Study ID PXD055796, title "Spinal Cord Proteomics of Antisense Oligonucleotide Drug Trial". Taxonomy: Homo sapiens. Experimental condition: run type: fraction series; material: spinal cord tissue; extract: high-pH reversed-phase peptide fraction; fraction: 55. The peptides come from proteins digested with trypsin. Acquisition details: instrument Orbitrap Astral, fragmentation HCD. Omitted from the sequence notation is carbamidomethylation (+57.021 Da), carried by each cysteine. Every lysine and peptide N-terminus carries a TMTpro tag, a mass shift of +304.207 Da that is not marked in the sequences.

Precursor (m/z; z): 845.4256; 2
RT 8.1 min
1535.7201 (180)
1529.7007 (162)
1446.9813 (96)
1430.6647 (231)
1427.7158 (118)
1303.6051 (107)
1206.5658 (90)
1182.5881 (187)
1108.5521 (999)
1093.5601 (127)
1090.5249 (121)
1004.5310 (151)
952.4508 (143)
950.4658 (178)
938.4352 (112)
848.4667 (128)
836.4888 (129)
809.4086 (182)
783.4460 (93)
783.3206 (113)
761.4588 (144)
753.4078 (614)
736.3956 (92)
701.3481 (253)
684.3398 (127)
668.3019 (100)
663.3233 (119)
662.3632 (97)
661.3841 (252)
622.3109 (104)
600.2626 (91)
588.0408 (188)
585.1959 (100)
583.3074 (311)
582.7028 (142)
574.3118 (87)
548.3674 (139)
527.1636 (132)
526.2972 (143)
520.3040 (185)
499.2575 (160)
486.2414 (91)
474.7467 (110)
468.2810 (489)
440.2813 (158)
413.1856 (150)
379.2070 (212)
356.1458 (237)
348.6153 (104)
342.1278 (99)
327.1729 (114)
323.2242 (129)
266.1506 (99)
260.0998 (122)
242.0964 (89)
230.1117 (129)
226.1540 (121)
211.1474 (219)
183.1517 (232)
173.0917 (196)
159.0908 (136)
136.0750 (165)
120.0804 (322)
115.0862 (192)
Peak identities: imm(F) (120.0804), imm(Y) (136.0750), y3 (379.2070), a1 (440.2813), b1 (468.2810), b2 (583.3074), b4 (809.4086), b5 (938.4352), y9-NH3 (1090.5249)
Candidate: YDPEEPIYFGR [very strong]
Mods: only the fixed ones; Calculated mass: 1688.8371 Da; Cleavages seen: 5 of 10; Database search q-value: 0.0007; Neutral mass: 1688.837 Da; Stretches of unproven order: P3-E4, P6-Y8, F9-R11